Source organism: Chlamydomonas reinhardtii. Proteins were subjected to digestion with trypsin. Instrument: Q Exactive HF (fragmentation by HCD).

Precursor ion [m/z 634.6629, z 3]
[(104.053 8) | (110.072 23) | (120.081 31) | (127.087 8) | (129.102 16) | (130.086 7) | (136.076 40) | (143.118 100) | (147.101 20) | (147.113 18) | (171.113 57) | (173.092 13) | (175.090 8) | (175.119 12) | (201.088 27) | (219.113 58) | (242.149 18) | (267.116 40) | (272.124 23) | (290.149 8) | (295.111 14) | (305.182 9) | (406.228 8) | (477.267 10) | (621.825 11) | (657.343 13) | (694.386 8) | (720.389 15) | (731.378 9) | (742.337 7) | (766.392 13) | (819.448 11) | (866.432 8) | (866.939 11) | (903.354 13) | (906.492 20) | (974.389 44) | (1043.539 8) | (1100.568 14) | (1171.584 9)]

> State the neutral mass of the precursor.
1900.967 Da, obtained as 3 × (m/z − 1.00728).

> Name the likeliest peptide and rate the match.
  AVAEAFAAAGHSVSGVATGTK 99%

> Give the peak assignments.
143.118: a2; 219.113: internal-AF; 171.113: b2; 120.081: imm F; 201.088: internal-AE; 272.124: internal-AEA; 110.072: imm H; 906.492: y10; 242.149: b3; 147.113: y1; 129.102: y1-18; 720.389: y8; 1100.568: y12; 657.343: y15^2; 173.092: internal-AT; 766.392: y17^2; 819.448: y9; 621.825: y14^2; 866.939: y19^2 iso1; 477.267: y5; 305.182: y3; 731.378: b8; 406.228: y4; 290.149: internal-AFA; 866.432: y19^2; 1043.539: y11; 130.086: y1-17

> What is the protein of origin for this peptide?
adenylate kinase (CHLRE_06g249900v5, A8HYW3), residues 20 to 40.

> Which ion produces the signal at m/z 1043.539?
The peak at m/z 1043.539 is assigned to y11, which represents the last 11 residues (HSVSGVATGTK), charge 1+.

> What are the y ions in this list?
y1, y3, y4, y5, y8, y9, y10, y11, y12, y14, y15, y17 and y19.

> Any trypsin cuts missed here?
Count: 0.